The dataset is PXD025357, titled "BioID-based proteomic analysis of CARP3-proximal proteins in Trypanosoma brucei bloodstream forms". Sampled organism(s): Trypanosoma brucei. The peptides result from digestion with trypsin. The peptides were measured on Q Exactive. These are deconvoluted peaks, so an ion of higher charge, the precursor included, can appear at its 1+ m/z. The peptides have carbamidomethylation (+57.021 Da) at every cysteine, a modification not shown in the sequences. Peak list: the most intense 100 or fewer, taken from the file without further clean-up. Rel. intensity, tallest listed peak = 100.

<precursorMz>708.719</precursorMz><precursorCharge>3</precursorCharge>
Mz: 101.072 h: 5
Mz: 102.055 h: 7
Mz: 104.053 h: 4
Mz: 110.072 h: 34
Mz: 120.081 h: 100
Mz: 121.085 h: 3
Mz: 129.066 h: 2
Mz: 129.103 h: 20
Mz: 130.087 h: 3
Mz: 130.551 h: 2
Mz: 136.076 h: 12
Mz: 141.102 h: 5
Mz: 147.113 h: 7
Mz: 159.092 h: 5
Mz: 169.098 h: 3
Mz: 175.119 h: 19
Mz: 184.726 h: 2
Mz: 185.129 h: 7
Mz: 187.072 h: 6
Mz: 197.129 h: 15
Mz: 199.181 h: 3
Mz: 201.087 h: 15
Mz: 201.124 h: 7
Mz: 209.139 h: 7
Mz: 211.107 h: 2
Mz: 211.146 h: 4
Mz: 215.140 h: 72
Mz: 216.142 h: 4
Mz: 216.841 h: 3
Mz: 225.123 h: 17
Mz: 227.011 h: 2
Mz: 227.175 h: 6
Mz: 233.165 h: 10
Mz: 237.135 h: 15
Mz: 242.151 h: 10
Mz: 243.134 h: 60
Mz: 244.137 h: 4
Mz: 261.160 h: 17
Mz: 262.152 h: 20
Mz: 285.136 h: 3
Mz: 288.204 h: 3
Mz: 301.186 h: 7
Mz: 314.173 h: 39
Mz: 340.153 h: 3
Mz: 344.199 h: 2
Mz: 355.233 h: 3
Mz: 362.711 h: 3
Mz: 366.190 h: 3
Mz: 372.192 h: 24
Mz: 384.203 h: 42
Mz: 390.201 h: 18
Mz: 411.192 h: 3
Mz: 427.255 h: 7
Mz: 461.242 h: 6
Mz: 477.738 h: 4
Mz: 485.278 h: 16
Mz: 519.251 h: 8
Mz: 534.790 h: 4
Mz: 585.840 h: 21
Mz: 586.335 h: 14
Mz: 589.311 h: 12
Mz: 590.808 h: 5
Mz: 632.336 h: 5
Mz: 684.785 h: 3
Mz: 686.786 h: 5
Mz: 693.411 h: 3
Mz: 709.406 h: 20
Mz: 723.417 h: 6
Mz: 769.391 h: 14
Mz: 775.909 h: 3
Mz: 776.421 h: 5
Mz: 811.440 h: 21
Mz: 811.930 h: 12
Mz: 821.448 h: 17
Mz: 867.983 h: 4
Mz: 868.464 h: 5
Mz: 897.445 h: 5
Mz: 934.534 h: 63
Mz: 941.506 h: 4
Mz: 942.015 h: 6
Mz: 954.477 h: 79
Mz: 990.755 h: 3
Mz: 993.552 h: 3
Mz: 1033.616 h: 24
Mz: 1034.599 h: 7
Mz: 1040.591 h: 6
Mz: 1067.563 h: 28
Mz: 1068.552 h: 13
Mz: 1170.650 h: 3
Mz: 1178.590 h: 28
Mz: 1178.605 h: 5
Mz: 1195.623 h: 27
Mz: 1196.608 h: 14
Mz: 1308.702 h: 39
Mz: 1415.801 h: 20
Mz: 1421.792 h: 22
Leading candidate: ELFLAELIQLGQHLQESR [firm, 99%]
Formula: C95H154N26O29
Monoisotopic mass: 2123.1375 Da
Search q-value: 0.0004
Protein's organism: Trypanosoma brucei
Observed mass: 2123.135 Da
Fragment matches:
  120.081 Imm-F
  954.477 y8
  215.140 a2
  243.134 b2
  1308.702 y11
  314.173 internal LAE
  110.072 Imm-H
  1067.563 y9
  1178.590 y10-NH3
  1195.623 y10
  372.192 b3-H2O
  1421.792 y12
  811.440 y14 2+
  262.152 y2
  175.119 y1
  390.201 b3
  225.123 b2-H2O
  261.160 internal LF
  485.278 b4-H2O
  201.087 internal AE
  769.391 y6
  589.311 y10-H2O 2+
  242.151 internal IQ
  233.165 internal LF-CO
  519.251 y4
  427.255 internal LAEL
  102.055 a1
  185.129 internal LA
  461.242 internal FLAE
  942.015 y16 2+ iso1
  227.175 internal LI
  632.336 y5
  101.072 Imm-Q
  897.445 y7
  244.137 b2 iso1
  216.142 a2 iso1
  477.738 y8 2+
  941.506 y16 2+
  867.983 y15 2+
  121.085 Imm-F iso1
  775.909 y13 2+
  199.181 internal LI-CO
  355.233 internal LIQ